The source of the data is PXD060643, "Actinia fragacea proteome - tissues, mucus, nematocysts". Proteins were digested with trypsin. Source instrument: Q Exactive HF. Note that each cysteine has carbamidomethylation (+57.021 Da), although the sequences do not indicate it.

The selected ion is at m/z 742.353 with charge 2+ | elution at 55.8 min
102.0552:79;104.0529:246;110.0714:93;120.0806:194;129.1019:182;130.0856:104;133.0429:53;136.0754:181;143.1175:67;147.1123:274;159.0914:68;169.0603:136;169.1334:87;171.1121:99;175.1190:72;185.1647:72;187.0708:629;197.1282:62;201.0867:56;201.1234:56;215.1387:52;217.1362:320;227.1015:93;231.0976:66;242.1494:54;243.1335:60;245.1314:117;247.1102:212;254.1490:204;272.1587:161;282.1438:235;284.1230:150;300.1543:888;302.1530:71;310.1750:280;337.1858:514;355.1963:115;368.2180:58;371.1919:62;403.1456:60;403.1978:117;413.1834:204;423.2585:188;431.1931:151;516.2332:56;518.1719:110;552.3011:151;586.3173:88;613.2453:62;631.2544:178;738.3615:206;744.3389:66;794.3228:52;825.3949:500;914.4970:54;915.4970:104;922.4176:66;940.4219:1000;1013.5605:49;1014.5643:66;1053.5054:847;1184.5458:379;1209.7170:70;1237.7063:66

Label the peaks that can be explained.
a1 = 102.0552 | Imm-M = 104.0529 | y1-H2O = 129.1019 | y1-NH3 = 130.0856 | Imm-Y = 136.0754 | internal-GL-CO = 143.1175 | y1 = 147.1123 | b2-H2O = 169.0603 | internal-GL = 171.1121 | b2 = 187.0708 | internal-EL-CO = 215.1387 | internal-LM-CO = 217.1362 | internal-EL = 243.1335 | internal-LM = 245.1314 | a3 = 272.1587 | b3-H2O = 282.1438 | b3 = 300.1543 | internal-GLM = 302.1530 | y2 = 310.1750 | internal-SGEE = 403.1456 | a4 = 403.1978 | b4-H2O = 413.1834 | y3 = 423.2585 | b4 = 431.1931 | y4 = 552.3011 | y6 = 738.3615 | y7 = 825.3949 | y8-H2O = 922.4176 | y8 = 940.4219 | y9 = 1053.5054 | y10 = 1184.5458

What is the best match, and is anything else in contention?
EGLMLDSGEELYK 99%

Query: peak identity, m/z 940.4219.
Peak m/z 940.4219 -> y8: the last 8 residues (DSGEELYK), charge 1+.